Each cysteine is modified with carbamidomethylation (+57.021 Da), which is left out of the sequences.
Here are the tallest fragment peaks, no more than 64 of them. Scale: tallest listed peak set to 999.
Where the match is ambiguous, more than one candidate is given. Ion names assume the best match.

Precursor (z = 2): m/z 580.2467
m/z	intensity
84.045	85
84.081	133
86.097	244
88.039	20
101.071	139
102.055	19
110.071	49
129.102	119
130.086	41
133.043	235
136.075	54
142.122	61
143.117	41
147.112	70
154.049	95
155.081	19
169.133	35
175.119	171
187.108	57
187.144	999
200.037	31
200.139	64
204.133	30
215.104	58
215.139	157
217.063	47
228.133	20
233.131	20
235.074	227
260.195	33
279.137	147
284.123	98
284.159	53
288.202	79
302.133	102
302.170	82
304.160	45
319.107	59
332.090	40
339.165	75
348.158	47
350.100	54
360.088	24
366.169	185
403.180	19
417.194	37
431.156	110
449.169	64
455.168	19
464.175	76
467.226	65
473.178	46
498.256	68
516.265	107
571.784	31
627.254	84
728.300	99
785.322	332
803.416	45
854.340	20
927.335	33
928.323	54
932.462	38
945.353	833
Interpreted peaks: 84.045 Imm-E-18, 86.097 Imm-L/I, 102.055 Imm-E, 133.043 Imm-C(cam), 136.075 Imm-Y, 175.119 y1, 187.144 a2, 215.139 b2, 304.160 y2, 319.107 internal-CGT, 464.175 y7-18^2, 467.226 y3, 473.178 y7^2, 627.254 y4, 728.300 y5, 785.322 y6, 927.335 y7-18, 928.323 y7-17, 945.353 y7
Rank 1: TICGTCYER - confident
Modified residues: only the fixed ones
Elemental formula: C46H74N14O17S2
Bond coverage: 7 of 8
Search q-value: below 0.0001
Measured neutral mass: 1158.479 Da

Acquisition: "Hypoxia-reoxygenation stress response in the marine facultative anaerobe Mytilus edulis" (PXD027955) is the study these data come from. The sample was prepared from Mytilus edulis. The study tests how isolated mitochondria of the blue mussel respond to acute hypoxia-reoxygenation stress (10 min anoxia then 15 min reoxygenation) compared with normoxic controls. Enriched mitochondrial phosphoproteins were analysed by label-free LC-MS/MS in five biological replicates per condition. For digestion, trypsin was used. Instrument used: Q Exactive.